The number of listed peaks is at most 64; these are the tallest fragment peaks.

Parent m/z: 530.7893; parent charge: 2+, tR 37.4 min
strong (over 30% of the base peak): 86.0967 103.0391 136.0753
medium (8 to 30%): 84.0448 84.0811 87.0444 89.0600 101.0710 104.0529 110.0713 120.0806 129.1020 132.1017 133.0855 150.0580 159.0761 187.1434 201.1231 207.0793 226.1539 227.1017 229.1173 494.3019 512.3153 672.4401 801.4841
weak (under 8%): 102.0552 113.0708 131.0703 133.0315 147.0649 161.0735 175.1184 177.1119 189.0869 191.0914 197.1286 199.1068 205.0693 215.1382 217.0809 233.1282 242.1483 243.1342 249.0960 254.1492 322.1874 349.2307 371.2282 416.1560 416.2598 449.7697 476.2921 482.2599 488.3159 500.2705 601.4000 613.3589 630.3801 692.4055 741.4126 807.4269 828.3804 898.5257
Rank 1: KELELQIGM
P(correct): 99%
Theoretical neutral mass: 1059.5634 Da
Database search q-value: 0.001
Species: Homo sapiens
Measured neutral mass: 1059.564 Da
Residues whose order the peaks leave open: K1-L3
Peak annotations: imm. E-H2O 84.0448, imm. K-NH3 84.0811, imm. L/I 86.0967, imm. Q 101.0710, imm. E 102.0552, imm. M 104.0529, y1 150.0580, y2 207.0793, b3 371.2282, b4-H2O 482.2599, b4 500.2705, b5 613.3589, b6 741.4126

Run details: The sample material stems from Homo sapiens. Experimental condition: material: kidney tumour tissue; clinical group: renal cell carcinoma; extract: HLA class I immunopeptides (W6/32 immunoprecipitation); fraction: 4. Keep in mind that nobody digested this sample with a protease before measuring it. The instrument was Q Exactive HF.